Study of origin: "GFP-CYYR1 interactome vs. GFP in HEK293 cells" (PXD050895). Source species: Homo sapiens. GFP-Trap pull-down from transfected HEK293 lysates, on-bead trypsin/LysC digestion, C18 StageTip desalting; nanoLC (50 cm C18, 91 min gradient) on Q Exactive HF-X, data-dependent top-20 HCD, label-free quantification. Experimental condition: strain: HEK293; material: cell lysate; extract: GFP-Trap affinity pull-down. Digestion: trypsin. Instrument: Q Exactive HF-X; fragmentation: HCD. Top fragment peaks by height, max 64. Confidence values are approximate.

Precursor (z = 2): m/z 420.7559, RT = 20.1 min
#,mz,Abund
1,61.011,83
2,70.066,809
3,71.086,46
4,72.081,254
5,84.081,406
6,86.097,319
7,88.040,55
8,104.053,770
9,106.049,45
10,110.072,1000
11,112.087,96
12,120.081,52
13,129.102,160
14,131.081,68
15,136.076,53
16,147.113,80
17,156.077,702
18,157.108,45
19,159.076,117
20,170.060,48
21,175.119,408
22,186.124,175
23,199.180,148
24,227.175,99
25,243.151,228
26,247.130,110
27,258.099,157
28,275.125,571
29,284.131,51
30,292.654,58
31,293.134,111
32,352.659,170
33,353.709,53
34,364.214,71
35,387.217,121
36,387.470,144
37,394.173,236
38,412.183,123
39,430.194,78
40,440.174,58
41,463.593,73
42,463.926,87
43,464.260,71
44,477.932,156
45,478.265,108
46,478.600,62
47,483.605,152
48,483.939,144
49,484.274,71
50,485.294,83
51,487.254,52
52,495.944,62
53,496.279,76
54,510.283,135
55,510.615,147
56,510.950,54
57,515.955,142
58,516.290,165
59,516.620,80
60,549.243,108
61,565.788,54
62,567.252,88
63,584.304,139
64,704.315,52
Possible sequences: {"ILEPGRR": "95%"}
Mods: none
Elemental formula: C36H65N13O10
Monoisotopic mass: 839.4977 Da
Backbone bonds with an ion: 4 of 6
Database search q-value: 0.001
Protein's organism: Homo sapiens
Precursor neutral mass: 839.497 Da
Order taken from the database: P4-R6
Fragment annotation: 70.066 [immonium P] | 86.097 [immonium L/I] | 112.087 [immonium R-NH3] | 157.108 [y1-H2O] | 175.119 [y1] | 199.180 [a2] | 227.175 [b2] | 243.151 [y4^2] | 364.214 [y6^2] | 485.294 [y4]